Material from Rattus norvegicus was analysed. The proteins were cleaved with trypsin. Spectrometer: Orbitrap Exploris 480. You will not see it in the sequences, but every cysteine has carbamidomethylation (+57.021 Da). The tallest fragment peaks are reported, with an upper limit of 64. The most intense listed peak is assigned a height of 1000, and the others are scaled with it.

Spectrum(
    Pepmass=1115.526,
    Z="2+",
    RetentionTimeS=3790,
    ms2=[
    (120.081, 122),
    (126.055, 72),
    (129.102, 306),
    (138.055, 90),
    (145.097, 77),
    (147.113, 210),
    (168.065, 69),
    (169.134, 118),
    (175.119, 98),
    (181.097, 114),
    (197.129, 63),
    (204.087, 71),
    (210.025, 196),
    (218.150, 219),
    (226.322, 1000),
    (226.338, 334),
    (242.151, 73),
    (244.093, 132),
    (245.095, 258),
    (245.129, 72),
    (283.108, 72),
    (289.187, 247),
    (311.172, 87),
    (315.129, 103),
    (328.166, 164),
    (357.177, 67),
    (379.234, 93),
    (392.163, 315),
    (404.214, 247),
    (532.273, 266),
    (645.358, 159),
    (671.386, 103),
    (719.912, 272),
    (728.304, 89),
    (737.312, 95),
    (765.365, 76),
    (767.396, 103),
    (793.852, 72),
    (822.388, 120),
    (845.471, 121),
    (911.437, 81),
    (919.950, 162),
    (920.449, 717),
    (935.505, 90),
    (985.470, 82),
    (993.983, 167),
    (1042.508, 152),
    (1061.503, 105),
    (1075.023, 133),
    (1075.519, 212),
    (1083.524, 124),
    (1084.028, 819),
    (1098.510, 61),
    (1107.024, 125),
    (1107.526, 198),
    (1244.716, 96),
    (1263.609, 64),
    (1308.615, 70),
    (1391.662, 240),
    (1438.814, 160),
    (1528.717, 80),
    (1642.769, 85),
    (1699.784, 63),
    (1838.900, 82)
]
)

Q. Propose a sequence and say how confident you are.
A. M(ox)PFPVNHGASSEDSLLQDAAK, 99%

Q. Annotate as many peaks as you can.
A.
120.081: immonium F
129.102: y1-H2O
147.113: y1
181.097: b2-CH4SO
218.150: y2
245.095: b2
289.187: y3
311.172: internal PVN
315.129: internal QDA
328.166: b3-CH4SO
357.177: internal LQD
392.163: b3
404.214: y4
532.273: y5
645.358: y6
845.471: y8
911.437: y18-NH3^2+
919.950: y18^2+
1083.524: precursor-CH4SO^2+
1107.024: precursor-NH3^2+
1107.526: precursor-NH3^2+ iso1
1263.609: y12
1391.662: y14
1528.717: y15
1642.769: y16
1838.900: y18

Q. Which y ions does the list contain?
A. y1, y2, y3, y4, y5, y6, y8, y12, y14, y15, y16 and y18.